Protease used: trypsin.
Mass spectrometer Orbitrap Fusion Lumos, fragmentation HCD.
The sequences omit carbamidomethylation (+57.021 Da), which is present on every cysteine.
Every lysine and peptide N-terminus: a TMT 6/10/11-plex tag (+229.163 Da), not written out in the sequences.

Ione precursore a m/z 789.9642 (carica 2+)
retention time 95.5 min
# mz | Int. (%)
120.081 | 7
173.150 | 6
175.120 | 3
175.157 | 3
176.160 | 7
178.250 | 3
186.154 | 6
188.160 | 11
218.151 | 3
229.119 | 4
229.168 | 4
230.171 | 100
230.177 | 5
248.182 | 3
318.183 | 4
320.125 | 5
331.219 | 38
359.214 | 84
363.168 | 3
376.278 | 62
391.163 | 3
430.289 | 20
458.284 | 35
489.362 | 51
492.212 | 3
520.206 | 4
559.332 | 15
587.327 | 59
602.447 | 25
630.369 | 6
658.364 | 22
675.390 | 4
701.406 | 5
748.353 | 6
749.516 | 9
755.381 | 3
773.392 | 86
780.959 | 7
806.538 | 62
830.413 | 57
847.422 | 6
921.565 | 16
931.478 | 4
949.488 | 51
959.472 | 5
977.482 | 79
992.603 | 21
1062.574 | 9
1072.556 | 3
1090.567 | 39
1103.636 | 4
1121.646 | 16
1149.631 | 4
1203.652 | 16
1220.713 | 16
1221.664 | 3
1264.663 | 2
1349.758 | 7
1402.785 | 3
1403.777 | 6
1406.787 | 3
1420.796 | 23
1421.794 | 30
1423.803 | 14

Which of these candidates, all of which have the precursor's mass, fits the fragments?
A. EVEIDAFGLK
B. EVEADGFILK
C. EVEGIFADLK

The answer is B.

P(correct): 99%
Identified fragments: 120.081 (imm. F) | 229.119 (internal-VE) | 230.171 (whole tag) | 318.183 (internal-GFI) | 320.125 (internal-DGF) | 331.219 (a1) | 359.214 (b1) | 376.278 (y1) | 391.163 (internal-ADGF) | 430.289 (a2) | 458.284 (b2) | 489.362 (y2) | 559.332 (a3) | 587.327 (b3) | 602.447 (y3) | 630.369 (a4) | 658.364 (b4) | 749.516 (y4) | 755.381 (b5-H2O) | 773.392 (b5) | 780.959 (prec-H2O++) | 806.538 (y5) | 830.413 (b6) | 921.565 (y6) | 949.488 (a7) | 959.472 (b7-H2O) | 977.482 (b7) | 992.603 (y7) | 1062.574 (a8) | 1072.556 (b8-H2O) | 1090.567 (b8) | 1103.636 (y8-H2O) | 1121.646 (y8) | 1203.652 (b9) | 1220.713 (y9)